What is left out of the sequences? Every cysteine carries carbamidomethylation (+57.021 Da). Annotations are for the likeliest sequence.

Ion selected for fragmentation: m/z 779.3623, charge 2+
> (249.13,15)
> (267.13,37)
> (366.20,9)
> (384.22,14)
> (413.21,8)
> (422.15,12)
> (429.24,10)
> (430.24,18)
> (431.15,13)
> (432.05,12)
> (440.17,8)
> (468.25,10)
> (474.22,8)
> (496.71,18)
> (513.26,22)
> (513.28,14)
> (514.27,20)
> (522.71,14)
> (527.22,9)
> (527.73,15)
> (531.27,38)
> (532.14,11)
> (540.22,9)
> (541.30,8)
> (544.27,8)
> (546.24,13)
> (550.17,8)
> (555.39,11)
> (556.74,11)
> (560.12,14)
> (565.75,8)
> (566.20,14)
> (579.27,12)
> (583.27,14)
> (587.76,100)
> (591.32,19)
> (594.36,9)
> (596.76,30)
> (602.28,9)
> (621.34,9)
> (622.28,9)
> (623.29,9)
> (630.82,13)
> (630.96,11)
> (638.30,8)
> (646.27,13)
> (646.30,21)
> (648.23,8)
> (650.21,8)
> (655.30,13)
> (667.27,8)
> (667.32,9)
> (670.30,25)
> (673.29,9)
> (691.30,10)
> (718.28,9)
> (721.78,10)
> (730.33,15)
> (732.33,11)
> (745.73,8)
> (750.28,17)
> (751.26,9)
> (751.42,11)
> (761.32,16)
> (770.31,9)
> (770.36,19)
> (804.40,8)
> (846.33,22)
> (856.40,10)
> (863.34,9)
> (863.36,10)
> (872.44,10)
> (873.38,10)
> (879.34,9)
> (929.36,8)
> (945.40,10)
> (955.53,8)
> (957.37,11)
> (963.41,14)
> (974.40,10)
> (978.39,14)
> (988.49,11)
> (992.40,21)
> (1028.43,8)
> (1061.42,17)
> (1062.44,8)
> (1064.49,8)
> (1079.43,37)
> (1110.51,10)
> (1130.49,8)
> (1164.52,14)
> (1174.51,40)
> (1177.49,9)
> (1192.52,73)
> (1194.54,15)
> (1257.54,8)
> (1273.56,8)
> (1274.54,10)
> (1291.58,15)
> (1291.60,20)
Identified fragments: 267.13 [y(2)]; 366.20 [y(3)]; 531.27 [b(5)]; 691.30 [b(6)]; 863.36 [b(8)]; 978.39 [b(9)]; 1079.43 [b(10)]; 1192.52 [b(11)]; 1291.58 [b(12)]; 249.13 [y(2)-H2O]; 413.21 [b(4)-NH3]; 513.26 [b(5)-H2O]; 673.29 [b(6)-H2O]; 730.33 [b(7)-H2O]; 846.33 [b(8)-NH3]; 1061.42 [b(10)-H2O]; 1174.51 [b(11)-H2O]; 1273.56 [b(12)-H2O]; 1274.54 [b(12)-NH3]; 1164.52 [a(11)]; 770.36 [precursor-H2O²⁺]; 429.24 [DTIV internal]
Sequence: SIQTTCGDDTIVFT (99%)
Chemical formula: C65H104N16O26S | Mass error: +4.6 ppm | Explained intensity: 31% | Backbone bonds with an ion: 7 of 13 | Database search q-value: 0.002 | Neutral mass: 1556.710 Da | Termini: one end was not made by the enzyme | Order taken from the database: S1-T5, G7-D8, F13-T14

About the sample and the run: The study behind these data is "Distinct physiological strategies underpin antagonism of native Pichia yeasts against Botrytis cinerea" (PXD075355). Organisms in this study: Pichia kudriavzevii and Pichia kluyveri. Sample details: material: cells from culture; treatment: mono-culture. Digestion was done with trypsin. For these measurements the instrument was timsTOF Pro.